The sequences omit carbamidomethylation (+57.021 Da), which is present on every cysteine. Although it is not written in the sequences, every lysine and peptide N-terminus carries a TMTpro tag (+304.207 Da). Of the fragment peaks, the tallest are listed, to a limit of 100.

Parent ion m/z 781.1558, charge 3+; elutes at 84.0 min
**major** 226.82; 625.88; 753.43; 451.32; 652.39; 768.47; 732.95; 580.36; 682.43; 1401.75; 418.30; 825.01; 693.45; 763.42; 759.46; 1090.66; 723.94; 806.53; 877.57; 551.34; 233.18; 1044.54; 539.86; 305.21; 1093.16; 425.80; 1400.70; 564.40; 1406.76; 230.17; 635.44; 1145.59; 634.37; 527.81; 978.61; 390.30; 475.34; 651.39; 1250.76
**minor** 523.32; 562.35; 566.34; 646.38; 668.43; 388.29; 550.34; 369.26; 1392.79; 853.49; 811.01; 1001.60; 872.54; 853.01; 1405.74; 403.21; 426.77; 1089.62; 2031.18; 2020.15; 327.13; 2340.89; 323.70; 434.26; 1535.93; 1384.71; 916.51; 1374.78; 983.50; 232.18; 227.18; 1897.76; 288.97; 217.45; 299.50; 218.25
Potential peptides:
- KLVEGDLTALIEK - 0.99
Modifications: only the fixed ones | Chemical formula: C88[13C]21H188N18[15N]6O30 | Mass error: +0.3 ppm | Explained intensity: 47% | Bond coverage: 11 of 12 | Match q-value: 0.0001 | Protein match: methylated-DNA--[protein]-cysteine S-methyltransferase (ogt, Q6MQS1) | Position in protein: 38-50 | Species: Bdellovibrio bacteriovorus | Neutral mass: 2340.446 Da
Peak annotations: y1 (451.32) | y2 (580.36) | y3 (693.45) | y4 (806.53) | y5 (877.57) | y6 (978.61) | y10 (1392.79) | b1^2+ (369.26) | b2^2+ (425.80) | b3^2+ (475.34) | b4^2+ (539.86) | b6 (1250.76) | b6^2+ (625.88) | b7^2+ (682.43) | b8^2+ (732.95) | b9 (1535.93) | b9^2+ (768.47) | b10^2+ (825.01) | y2-18 (562.35) | y10-18 (1374.78) | b8-18^2+ (723.94) | b9-18^2+ (759.46) | b11-18^2+ (872.54) | int. LI (227.18) | whole tag (305.21)

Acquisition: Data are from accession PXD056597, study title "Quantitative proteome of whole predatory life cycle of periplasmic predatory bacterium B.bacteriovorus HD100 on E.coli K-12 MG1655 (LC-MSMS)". Organism: Bdellovibrio bacteriovorus HD100. Conditions of this sample: strain: HD100 and K-12 MG1655; material: cell pellet; genotype: wild type; medium: Ca/HEPES buffer. Cleavage enzyme: trypsin. Spectra from Orbitrap Fusion Lumos.